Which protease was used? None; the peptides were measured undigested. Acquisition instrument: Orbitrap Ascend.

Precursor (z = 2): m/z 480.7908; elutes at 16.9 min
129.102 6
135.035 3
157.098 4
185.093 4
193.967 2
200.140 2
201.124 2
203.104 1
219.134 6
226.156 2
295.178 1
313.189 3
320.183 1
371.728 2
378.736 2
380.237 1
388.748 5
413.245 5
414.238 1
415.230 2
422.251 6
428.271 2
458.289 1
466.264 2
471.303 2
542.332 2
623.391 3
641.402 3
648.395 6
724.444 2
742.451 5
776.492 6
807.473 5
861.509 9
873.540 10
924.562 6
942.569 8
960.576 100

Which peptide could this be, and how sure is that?
SPKTKVTTV - 99%

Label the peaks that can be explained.
157.10 -> a2, 185.09 -> b2, 201.12 -> y2-H2O, 219.13 -> y2, 295.18 -> b3-H2O, 313.19 -> b3, 320.18 -> y3, 371.73 -> b7^2, 380.24 -> y7-NH3^2, 388.75 -> y7^2, 413.25 -> b8-H2O^2, 414.24 -> b4, 422.25 -> b8^2, 428.27 -> y8-H2O^2, 542.33 -> b5, 623.39 -> b6-H2O, 641.40 -> b6, 648.40 -> y6, 724.44 -> b7-H2O, 742.45 -> b7, 776.49 -> y7, 873.54 -> y8, 960.58 -> prec

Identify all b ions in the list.
b2, b3, b4, b5, b6, b7 and b8.

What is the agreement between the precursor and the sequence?
The m/z should be 480.7898 in theory, so the error is +2.0 ppm.

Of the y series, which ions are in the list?
y2, y3, y6, y7 and y8.